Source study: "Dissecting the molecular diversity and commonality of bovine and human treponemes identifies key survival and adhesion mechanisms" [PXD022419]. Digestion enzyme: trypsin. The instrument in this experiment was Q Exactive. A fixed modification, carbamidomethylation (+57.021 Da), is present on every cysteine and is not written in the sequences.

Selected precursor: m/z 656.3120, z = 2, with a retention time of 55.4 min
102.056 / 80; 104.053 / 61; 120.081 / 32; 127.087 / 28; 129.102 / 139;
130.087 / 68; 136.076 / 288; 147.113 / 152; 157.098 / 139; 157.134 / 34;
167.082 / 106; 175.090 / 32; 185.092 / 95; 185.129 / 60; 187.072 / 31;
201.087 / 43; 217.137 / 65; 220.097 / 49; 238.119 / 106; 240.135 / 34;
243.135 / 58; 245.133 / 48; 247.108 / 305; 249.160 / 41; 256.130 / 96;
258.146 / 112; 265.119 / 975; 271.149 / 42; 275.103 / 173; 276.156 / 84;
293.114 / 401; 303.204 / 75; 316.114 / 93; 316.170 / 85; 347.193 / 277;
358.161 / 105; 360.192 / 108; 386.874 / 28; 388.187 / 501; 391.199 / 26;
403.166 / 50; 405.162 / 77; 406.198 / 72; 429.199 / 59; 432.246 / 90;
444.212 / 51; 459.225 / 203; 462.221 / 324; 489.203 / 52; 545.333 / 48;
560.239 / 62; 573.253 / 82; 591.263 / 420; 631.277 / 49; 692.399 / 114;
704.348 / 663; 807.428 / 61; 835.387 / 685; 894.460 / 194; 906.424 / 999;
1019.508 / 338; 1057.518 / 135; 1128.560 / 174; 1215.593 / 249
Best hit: EYLAMLEDAEK
Confidence: very strong
Alternatives: none
Modified residues: none
Elemental formula: C57H90N12O21S
Calculated monoisotopic mass: 1310.6064 Da
Error: +2.3 ppm
Matched intensity: 75%
Backbone bonds with an ion: 9 of 10
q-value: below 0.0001
Stretches of unproven order: E1-Y2
What each peak is: y1 = 147.11, y2 = 276.16, y3 = 347.19, y4 = 462.22, y5 = 591.26, y6 = 704.35, y7 = 835.39, y8 = 906.42, y9 = 1019.51, b2 = 293.11, b3 = 406.20, y1-H2O = 129.10, y1-NH3 = 130.09, y2-H2O = 258.15, y4-H2O = 444.21, y5-H2O = 573.25, b2-H2O = 275.10, b3-H2O = 388.19, b4-H2O = 459.23, a1 = 102.06, a2 = 265.12, internal-LA-CO = 157.13, internal-LA = 185.13, internal-DA = 187.07, internal-AE = 201.09, internal-ML-CO = 217.14, internal-LE = 243.14, internal-ML = 245.13, internal-EDA = 316.11, internal-LAM = 316.17, internal-LED = 358.16, internal-LEDA = 429.20, internal-MLED = 489.20, imm M = 104.05, imm Y = 136.08